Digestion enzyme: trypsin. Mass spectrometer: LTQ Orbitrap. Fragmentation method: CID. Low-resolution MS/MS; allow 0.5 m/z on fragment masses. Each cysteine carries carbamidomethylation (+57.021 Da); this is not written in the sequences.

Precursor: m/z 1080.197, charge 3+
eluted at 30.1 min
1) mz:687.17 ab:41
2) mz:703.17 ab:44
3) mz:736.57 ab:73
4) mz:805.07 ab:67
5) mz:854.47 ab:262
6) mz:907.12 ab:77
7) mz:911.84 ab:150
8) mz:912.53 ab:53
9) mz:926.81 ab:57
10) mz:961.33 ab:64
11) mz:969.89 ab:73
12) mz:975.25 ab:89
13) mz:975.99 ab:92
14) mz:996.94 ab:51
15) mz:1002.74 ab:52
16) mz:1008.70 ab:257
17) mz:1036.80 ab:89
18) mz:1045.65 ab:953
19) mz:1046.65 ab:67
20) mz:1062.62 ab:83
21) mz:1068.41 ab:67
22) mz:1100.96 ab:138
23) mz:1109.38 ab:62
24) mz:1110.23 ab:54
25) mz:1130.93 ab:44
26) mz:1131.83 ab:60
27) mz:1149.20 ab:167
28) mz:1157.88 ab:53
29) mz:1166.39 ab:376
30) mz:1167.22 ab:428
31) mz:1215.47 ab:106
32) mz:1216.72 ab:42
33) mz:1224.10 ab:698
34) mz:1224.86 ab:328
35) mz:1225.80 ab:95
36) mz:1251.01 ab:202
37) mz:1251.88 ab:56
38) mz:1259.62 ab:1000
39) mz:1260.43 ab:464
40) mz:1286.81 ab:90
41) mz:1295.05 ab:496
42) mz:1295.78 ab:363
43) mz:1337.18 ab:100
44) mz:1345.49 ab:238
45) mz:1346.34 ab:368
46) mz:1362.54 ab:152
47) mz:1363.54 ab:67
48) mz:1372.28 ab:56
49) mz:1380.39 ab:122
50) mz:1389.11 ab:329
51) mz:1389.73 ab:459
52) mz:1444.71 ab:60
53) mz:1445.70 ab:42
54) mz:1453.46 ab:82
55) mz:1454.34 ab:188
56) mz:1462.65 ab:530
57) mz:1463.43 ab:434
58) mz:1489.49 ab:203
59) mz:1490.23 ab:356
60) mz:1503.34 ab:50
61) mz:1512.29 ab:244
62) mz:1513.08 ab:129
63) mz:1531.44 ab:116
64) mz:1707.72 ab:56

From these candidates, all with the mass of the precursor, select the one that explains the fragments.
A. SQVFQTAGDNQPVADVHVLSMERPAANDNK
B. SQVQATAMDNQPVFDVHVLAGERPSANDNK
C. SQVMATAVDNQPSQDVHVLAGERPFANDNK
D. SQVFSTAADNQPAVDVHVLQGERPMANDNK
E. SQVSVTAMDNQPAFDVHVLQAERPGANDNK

D = SQVFSTAADNQPAVDVHVLQGERPMANDNK. The b and y ions that match come to 7 for A, 6 for B, 7 for C, 25 for D and 3 for E.

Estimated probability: 99%
Fragment matches:
y11 1259.62
y19^2+ 1045.65
y22^2+ 1224.10
y27^2+ 1462.65
y24^2+ 1295.05
y11 13C 1260.43
y21^2+ 1166.39
y26^2+ 1389.11
y15^2+ 854.47
y28^3+ 1008.70
y28^2+ 1512.29
y25^2+ 1345.49
b28^2+ 1489.49
y16^2+ 911.84
y26-H2O^2+ 1380.39
y19-H2O^2+ 1036.80
y13^2+ 736.57
y14^2+ 805.07
y17^2+ 961.33
y15 1707.72
y18^2+ 996.94
y28-H2O^2+ 1503.34